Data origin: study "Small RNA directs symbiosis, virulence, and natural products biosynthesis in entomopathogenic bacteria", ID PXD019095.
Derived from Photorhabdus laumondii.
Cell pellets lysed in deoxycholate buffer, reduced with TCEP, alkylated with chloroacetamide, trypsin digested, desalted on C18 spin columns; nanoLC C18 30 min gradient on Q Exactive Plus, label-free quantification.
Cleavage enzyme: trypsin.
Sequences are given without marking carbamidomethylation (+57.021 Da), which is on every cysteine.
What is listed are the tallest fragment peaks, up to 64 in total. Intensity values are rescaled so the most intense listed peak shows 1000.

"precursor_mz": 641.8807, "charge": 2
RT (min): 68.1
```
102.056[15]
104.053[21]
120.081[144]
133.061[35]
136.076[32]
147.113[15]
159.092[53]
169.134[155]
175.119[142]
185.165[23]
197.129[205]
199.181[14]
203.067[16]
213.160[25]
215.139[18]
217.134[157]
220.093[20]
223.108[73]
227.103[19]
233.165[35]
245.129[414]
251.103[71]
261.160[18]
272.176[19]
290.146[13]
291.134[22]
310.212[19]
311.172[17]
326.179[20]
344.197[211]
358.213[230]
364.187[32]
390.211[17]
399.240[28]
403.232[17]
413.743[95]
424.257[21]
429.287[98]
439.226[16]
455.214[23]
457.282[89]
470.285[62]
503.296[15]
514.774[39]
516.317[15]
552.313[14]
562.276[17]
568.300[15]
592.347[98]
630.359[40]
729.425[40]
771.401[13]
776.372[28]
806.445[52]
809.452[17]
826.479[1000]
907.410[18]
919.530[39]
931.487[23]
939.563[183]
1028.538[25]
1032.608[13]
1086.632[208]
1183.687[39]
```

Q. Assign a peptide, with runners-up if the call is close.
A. VPFLPVNLIDR
Confidence in the match: 0.99

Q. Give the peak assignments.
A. 120.08 = immonium F, 169.13 = a2, 175.12 = y1, 197.13 = b2, 217.13 = int PF-CO, 233.17 = int FL-CO, 245.13 = int PF, 261.16 = int FL, 290.15 = y2, 310.21 = int LPV, 311.17 = int PVN, 344.20 = b3, 358.21 = int PFL, 403.23 = y3, 413.74 = y7^2, 424.26 = int LPVN, 429.29 = a4, 457.28 = b4, 470.29 = y8^2, 516.32 = y4, 592.35 = y10^2, 630.36 = y5, 729.43 = y6, 809.45 = y7-NH3, 826.48 = y7, 939.56 = y8, 1086.63 = y9, 1183.69 = y10
Likely co-fragmented peptide: SYIIGMLSSLAK (2+, m/z 641.86): 147.11 = y1, 251.10 = b2, 364.19 = b3, 806.45 = y8, 919.53 = y9, 1032.61 = y10